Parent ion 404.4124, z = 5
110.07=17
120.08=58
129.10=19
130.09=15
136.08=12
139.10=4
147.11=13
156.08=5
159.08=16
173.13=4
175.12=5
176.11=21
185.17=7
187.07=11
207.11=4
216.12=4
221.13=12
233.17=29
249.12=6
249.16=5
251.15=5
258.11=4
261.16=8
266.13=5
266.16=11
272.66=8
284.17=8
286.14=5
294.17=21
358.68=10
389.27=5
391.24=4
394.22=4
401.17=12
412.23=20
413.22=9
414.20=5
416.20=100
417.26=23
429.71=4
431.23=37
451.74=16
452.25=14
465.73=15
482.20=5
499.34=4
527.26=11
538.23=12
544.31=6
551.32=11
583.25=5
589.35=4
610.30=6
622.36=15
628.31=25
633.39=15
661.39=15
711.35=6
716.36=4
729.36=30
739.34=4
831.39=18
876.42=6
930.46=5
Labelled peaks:
147.11 → y1 +K
284.17 → y2 +H
412.23 → y4 +GA
527.26 → y5 +D
628.31 → y6 +T
729.36 → y7 +T
876.42 → y8 +F
294.17 → b2 +RH
431.23 → b3 +H
216.12 → b3(2+)
544.31 → b4 +L
272.66 → b4(2+)
716.36 → b6 +GD
358.68 → b6(2+)
831.39 → b7 +D
416.20 → b7(2+)
930.46 → b8 +V
465.73 → b8(2+)
129.10 → y1-18
130.09 → y1-17
266.16 → y2-18
394.22 → y4-18
610.30 → y6-18
711.35 → y7-18
429.71 → y8-18(2+)
413.22 → b3-18
414.20 → b3-17
207.11 → b3-18(2+)
221.13 → internal FT-28
233.17 → internal LF-28
249.12 → internal FT
251.15 → internal HL
261.16 → internal LF
266.13 → internal GAH
286.14 → internal LGD
401.17 → internal LGDD
110.07 → imm(H)
120.08 → imm(F)
Best hit: RHHLGDDVVLFTTDGAHK
Match confidence: 99%
Competing matches: -
Elemental formula: C88H136N28O27 | Error: +6.3 ppm | Intensity explained: 70% | Bonds covered: 13 of 17 | Protein match: Beta-galactosidase (GLB1, P16278) | Protein's organism: Homo sapiens | Order not fixed by the main ion series: R1-H2, G5-D6, V9-L10, G15-A16

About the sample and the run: The biological material was derived from Homo sapiens. The method of fragmentation was HCD.